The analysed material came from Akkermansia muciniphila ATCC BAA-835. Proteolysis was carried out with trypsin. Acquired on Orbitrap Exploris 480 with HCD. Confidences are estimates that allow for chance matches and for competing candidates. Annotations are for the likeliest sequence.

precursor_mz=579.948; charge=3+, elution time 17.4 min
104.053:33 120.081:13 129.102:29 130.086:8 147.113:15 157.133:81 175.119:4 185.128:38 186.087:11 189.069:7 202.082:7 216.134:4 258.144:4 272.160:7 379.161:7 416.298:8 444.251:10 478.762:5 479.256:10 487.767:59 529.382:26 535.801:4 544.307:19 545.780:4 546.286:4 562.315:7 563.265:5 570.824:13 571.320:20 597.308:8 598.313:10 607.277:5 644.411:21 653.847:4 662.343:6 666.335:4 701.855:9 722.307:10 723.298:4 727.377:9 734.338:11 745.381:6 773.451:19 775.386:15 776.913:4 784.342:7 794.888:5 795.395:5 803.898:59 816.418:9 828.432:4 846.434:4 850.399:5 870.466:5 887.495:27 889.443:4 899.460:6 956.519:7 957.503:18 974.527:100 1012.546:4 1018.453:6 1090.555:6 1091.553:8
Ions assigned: 104.053 imm. M, 120.081 imm. F, 129.102 y1-H2O, 130.086 y1-NH3, 147.113 y1, 189.069 b2, 258.144 y2-H2O, 379.161 y3, 607.277 y5, 662.343 b6, 666.335 y11^2+, 701.855 y12^2+, 722.307 y6, 775.386 y13^2+, 794.888 y14-H2O^2+, 795.395 y14-H2O^2+ 13C, 803.898 y14^2+, 850.399 y7
Call: MGFARVPEKDEVCEK
P(correct): 99%
Other possibilities: n/a
Mods: none
Formula: C74H120N20O24S2
Share of listed intensity explained: 27%
Bonds covered: 10 of 14
Protein match: GCN5-related N-acetyltransferase (Amuc_0500, B2UNW8)
Protein positions: 138-152
Taxon: Akkermansia muciniphila
Stretches of unproven order: R5-V6, P7-E8, E11-V12, C13-E14
Likely also present: ALSNEDLRLK (2+), giving 185.128 b2, 272.160 b3, 416.298 y3, 529.382 y4, 644.411 y5, 773.451 y6, 887.495 y7, 899.460 b8, 974.527 y8, 1012.546 b9